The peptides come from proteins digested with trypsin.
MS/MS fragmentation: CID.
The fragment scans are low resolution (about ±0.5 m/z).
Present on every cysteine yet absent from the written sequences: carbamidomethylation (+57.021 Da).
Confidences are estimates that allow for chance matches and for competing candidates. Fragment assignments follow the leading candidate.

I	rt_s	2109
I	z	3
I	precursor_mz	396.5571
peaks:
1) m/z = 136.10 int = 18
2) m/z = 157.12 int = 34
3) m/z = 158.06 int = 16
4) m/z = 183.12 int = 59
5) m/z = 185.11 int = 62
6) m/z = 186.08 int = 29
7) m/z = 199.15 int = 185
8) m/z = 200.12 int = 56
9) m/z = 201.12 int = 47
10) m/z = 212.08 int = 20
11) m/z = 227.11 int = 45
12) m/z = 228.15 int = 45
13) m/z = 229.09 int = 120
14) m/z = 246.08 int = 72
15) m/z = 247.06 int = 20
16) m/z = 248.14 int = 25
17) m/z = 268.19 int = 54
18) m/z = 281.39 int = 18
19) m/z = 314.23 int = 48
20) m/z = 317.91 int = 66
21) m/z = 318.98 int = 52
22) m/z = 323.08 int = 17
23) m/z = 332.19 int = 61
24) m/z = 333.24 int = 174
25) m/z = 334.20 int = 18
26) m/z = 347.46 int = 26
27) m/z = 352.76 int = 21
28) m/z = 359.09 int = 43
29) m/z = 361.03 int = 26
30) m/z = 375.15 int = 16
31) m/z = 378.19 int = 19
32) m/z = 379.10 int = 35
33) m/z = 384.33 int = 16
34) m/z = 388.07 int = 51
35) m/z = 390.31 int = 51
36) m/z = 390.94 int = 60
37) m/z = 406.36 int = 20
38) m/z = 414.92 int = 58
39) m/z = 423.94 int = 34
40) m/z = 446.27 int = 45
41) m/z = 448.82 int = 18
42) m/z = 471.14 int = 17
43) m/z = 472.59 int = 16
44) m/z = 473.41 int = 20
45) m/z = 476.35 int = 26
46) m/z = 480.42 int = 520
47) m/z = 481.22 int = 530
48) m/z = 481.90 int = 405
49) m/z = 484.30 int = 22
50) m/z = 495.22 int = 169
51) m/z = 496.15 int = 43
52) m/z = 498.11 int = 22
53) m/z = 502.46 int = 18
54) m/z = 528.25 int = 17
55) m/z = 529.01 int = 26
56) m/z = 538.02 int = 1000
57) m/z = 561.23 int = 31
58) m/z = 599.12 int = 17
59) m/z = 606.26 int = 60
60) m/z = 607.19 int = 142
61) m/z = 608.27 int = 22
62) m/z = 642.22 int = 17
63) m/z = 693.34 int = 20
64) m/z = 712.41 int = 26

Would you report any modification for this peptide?
Yes, record a heavy SILAC label on K4 and a heavy SILAC label on K10.

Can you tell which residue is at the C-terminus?
Lysine, K.

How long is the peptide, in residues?
Peptide length = 10 residues.

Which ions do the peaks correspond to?
268.19: y2 +DK(+6) | 199.15: y3(2+) +E | 484.30: y4 +S | 712.41: y6 +LD | 480.42: y8(2+) +IK(+6) | 538.02: y9(2+) +D | 229.09: b2 +LD | 476.35: b4 +IK(+6) | 314.23: a3

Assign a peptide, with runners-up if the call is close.
- LDIK(+6)LDSEDK(+6)	99%